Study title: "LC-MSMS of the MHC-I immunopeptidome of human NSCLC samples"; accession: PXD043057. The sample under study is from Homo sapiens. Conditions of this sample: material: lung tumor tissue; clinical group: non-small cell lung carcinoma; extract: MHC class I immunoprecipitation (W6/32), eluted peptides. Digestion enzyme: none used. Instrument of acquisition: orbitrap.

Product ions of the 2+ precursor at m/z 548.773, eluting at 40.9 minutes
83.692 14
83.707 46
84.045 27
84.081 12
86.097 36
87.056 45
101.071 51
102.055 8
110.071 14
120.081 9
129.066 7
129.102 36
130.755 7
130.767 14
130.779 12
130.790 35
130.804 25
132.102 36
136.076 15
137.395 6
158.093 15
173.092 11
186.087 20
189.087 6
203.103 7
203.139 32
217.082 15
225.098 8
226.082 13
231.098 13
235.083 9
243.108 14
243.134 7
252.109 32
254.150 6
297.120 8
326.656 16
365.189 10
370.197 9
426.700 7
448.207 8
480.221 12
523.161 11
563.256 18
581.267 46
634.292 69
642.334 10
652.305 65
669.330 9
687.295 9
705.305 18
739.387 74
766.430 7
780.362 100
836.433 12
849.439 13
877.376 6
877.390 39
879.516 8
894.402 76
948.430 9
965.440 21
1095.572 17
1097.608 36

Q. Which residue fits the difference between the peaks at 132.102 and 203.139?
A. A residue mass of 71.037, that of alanine (A), matches the observed gap of 71.037.

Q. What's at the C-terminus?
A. Leucine or isoleucine, symbol L/I.

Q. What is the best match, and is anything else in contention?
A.
- NHLDTAQNAL [0.99]

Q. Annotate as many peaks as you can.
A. b7 = 780.362, b8 = 894.402, b6-H2O = 634.292, b6 = 652.305, immonium Q = 101.071, b5 = 581.267, a1 = 87.056, immonium L/I = 86.097, y1 = 132.102, b2 = 252.109, y2 = 203.139, immonium Q-NH3 = 84.045, b9 = 965.440, int(NA) = 186.087, b5-H2O = 563.256, b6²⁺ = 326.656, int(DT) = 217.082, int(NA-CO) = 158.093, immonium H = 110.071, int(QN) = 243.108, b4 = 480.221, int(TA) = 173.092, b3 = 365.189, b2-NH3 = 235.083, int(DT-CO) = 189.087, b8-NH3 = 877.376

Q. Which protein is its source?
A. Early endosome antigen 1 (EEA1, Q15075), residues 667 to 676.